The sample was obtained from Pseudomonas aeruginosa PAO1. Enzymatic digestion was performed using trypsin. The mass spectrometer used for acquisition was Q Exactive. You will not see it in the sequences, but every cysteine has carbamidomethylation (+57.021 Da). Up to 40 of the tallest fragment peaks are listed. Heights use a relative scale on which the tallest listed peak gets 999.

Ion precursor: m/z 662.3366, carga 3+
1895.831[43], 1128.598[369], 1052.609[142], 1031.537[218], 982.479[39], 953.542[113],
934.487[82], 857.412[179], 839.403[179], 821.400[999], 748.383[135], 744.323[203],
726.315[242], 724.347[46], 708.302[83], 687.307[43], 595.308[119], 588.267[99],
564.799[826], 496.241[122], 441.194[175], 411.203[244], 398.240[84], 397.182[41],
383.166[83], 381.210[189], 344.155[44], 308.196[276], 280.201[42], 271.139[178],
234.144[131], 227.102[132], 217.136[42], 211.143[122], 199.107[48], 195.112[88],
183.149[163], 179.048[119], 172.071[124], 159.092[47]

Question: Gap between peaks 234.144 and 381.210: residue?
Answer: The spacing comes out at 147.066. That corresponds to phenylalanine (F), residue mass 147.068.

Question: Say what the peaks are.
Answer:
234.144 y2
381.210 y3
496.241 y4
595.308 y5
724.347 y6
821.400 y7
411.203 y7^2
934.487 y8
1031.537 y9
1128.598 y10
564.799 y10^2
687.307 b10
744.323 b11
857.412 b12
383.166 b6-H2O
726.315 b11-H2O
839.403 b12-H2O
183.149 internal IP-CO
195.112 internal PP
199.107 internal PE-CO
211.143 internal IP
227.102 internal PE
308.196 internal IPP
441.194 internal PEVD
588.267 internal PEVDF

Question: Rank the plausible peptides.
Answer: SGGAGATGGAGIPPIPEVDFSK
P(correct): 0.99

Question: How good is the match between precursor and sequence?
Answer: With a calculated m/z of 662.3373, the error comes to -1.1 ppm.

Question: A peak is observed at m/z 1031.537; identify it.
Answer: That peak, m/z 1031.537, is y9: the last 9 residues (PIPEVDFSK), charge 1+.